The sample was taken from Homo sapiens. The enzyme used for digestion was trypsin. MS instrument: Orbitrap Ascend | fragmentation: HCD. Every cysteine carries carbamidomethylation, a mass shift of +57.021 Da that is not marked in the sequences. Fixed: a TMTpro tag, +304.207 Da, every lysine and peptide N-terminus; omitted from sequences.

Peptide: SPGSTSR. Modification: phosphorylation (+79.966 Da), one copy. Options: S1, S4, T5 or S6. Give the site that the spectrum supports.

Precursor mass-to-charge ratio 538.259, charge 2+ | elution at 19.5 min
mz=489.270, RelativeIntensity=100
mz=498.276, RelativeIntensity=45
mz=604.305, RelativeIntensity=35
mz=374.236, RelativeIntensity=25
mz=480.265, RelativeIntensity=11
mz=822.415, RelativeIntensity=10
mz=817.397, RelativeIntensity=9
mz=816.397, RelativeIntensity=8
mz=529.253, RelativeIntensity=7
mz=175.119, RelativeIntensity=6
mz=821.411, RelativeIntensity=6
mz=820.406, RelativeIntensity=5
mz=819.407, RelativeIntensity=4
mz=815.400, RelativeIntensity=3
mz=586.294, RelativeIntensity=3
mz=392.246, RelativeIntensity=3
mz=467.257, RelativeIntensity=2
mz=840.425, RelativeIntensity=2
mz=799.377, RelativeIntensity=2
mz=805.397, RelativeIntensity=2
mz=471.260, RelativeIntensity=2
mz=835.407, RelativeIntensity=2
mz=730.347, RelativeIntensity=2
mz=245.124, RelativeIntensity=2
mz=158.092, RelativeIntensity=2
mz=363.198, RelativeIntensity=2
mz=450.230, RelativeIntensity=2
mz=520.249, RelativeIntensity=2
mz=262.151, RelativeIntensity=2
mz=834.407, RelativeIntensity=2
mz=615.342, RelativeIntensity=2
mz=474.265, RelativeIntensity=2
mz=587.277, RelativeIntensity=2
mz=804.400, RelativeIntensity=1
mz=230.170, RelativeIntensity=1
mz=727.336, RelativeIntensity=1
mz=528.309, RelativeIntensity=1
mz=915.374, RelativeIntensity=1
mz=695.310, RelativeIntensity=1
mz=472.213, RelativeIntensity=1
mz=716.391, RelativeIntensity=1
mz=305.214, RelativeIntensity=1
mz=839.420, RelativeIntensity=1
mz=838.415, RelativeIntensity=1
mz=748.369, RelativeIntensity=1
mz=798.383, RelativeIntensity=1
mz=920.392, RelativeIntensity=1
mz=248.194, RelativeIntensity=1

It sits on S1: S(ph)PGSTSR. With the modification on S1 there is a fit to y4 at 450.230, b1 at 472.213 and y6 at 604.305; with it on S4 there is not. y3 at 363.198, y4 at 450.230 and y6 at 604.305: consistent with S1, not with T5. Supporting ion data: y3 at 363.198, y4 at 450.230 and y6 at 604.305. Fit: S1, not S6.

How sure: 0.99
Matched peaks:
y1-NH3 158.092
y1 175.119
y2-NH3 245.124
y2 262.151
cleaved tag 305.214
y3 363.198
y4 450.230
b1 472.213
p-H3PO4^2 489.270
b3-H3PO4 528.309
p-H2O^2 529.253
y6-H2O 586.294
y6-NH3 587.277
y6 604.305
b4-H3PO4 615.342
b4-H2O 695.310
b5-H3PO4 716.391